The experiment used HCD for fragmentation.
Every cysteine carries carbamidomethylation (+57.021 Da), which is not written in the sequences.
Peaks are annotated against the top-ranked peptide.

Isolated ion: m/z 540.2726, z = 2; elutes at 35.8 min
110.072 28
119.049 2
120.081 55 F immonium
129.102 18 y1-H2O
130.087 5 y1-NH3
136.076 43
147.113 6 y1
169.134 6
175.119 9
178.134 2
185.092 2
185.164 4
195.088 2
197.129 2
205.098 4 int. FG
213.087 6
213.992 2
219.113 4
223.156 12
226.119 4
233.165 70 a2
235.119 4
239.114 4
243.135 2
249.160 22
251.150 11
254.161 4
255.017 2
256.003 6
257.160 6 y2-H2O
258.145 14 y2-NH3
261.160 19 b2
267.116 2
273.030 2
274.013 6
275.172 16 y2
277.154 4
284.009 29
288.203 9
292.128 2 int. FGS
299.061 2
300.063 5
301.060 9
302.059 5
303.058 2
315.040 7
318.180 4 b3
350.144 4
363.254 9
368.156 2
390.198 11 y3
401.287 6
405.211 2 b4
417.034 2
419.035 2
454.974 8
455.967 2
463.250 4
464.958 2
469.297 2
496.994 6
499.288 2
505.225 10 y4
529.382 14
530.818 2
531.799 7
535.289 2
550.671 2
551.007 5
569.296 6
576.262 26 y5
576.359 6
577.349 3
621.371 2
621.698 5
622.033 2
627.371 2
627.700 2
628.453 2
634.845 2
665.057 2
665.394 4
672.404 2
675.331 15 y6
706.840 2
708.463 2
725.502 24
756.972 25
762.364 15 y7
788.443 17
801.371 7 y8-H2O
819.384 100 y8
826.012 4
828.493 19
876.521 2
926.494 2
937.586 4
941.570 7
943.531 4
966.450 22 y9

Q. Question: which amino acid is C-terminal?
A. Lysine [K].

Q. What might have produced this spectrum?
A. LFGSVADDQK (prob. 99%)

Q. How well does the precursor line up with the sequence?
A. Calculated m/z 540.2720 implies an error of +1.1 ppm.